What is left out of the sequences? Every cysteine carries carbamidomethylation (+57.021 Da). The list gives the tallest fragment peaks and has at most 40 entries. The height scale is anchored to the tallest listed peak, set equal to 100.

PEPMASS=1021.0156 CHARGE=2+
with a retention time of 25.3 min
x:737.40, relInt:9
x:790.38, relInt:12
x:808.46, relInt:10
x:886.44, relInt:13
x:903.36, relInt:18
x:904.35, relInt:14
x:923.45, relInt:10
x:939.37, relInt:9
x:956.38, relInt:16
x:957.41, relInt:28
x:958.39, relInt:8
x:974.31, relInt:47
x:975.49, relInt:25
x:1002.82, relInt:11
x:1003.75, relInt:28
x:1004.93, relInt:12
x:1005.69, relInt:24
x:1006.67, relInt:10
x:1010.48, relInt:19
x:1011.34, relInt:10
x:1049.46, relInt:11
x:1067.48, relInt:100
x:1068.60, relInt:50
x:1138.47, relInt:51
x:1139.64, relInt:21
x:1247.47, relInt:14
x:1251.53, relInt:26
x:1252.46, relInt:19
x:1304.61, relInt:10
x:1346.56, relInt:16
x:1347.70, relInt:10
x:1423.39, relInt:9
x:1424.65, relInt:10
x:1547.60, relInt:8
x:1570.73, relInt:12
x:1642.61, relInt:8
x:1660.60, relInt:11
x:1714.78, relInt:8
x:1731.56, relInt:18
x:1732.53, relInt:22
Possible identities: {"GLSNVFTALAGSDANELAYK": "high"}
Formula: C90H141N23O31; Monoisotopic mass: 2040.0164 Da; Precursor mass error: +0.1 ppm; Cleavages seen: 11 of 19; Protein match: 4-aminobutyrate aminotransferase (LEL_03591, A0A168J7T2); Residues: 154-173; Stretches of unproven order: G1-V5, T7-A8, N15-E16, A18-K20
Labelled peaks:
ion	m/z
y_6	737.40
b_8	790.38
y_7	808.46
b_9-NH3	886.44
b_9	903.36
y_8	923.45
b_10-H2O	956.38
b_10-NH3	957.41
b_10-NH3 M+1	958.39
b_10	974.31
b_10 M+1	975.49
y_9	1010.48
y_9 M+1	1011.34
y_10-H2O	1049.46
y_10	1067.48
y_10 M+1	1068.60
y_11	1138.47
y_11 M+1	1139.64
y_12	1251.53
y_12 M+1	1252.46
b_14	1304.61
y_14	1423.39
b_16	1547.60
y_15	1570.73
b_17-H2O	1642.61
b_17	1660.60
b_18-NH3	1714.78

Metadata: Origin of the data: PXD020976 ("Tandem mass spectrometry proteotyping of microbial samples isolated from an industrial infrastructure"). Microbial isolates from water of two industrial radionuclide storage pools were cultured and identified by tandem mass spectrometry proteotyping (phylopeptidomics). Each isolate proteome was analysed to determine its taxonomy, with no experimental comparison between conditions. Digestion enzyme: trypsin. Spectra were acquired on LTQ Orbitrap. Fragments were measured at unit resolution, so match them within 0.5 m/z.